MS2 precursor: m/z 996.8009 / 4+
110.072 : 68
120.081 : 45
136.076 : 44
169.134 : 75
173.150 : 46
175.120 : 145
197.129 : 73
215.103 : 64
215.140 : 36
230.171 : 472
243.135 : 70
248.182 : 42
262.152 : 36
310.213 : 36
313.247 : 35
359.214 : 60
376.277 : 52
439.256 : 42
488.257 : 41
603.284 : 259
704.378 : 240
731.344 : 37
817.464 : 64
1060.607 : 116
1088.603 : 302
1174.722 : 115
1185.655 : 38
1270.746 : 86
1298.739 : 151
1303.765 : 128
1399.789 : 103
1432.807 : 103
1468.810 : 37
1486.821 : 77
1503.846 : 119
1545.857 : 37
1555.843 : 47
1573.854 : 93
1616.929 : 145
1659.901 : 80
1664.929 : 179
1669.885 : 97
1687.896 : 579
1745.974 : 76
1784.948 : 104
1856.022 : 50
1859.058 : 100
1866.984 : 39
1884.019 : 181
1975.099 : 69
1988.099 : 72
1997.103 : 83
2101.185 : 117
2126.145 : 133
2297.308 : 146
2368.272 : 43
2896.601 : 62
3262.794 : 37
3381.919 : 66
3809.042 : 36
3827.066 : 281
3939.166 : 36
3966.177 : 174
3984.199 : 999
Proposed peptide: [TMT6plex]-EEDQK[TMT6plex]PLTSSNPVLELELAEEK[TMT6plex]LPMTLSR (very strong)
Modified residues: a TMT 6/10/11-plex tag on the N-terminus, a TMT 6/10/11-plex tag on K5 and a TMT 6/10/11-plex tag on K22 | Chemical formula: C166[13C]12H298N39[15N]3O57S | Monoisotopic mass: 3983.1745 Da | Precursor error: -0.0 ppm | Share of listed intensity explained: 85% | Bond coverage: 25 of 28 | From protein: Pre-mRNA-splicing factor 18 (PRPF18, Q99633) | Residues: 53-81 | Taxon: Homo sapiens | Observed mass: 3983.174 Da
Peak identities:
parent 3984.199
b11 1687.896
intact tag 230.171
b5 1088.603
b3 603.284
y6 704.378
b13 1884.019
b7 1298.739
y18 2297.308
y12 1616.929
y1 175.120
b15 2126.145
y9 1303.765
y11 1503.846
y16 2101.185
a5 1060.607
y8 1174.722
b12 1784.948
b8 1399.789
y10 1432.807
y14 1859.058
b11-H2O 1669.885
b10 1573.854
a7 1270.746
b14 1997.103
a11 1659.901
b9 1486.821
y13 1745.974
int(PV-CO) 169.134
int(PV) 197.129
y15 1988.099
int(LE) 243.135
y26 3381.919
y7 817.464
y24 2896.601
b1 359.214
a13 1856.022
b10-H2O 1555.843
b17 2368.272
int(PVLE) 439.256
b2 488.257
b13-NH3 1866.984
b6 1185.655
b23-H2O 3262.794
b9-H2O 1468.810
a10 1545.857
b4 731.344
y2 262.152
int(LT) 215.140
int(PVL) 310.213

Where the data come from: The analysed material came from Homo sapiens. The sample: strain: iPSC line with NKX2-1 GFP and SFTPC tdTomato reporters; material: iPSC-derived alveolar epithelial type 2 cells; genotype: doxycycline-inducible KRAS G12D in AAVS1; extract: whole proteome; tmt mix: doxycycline vs vehicle. The protease here was trypsin. Data were collected on Q Exactive HF-X. Peaks come from MaxQuant's processed lists, in which most multiply charged fragments are given as 1+.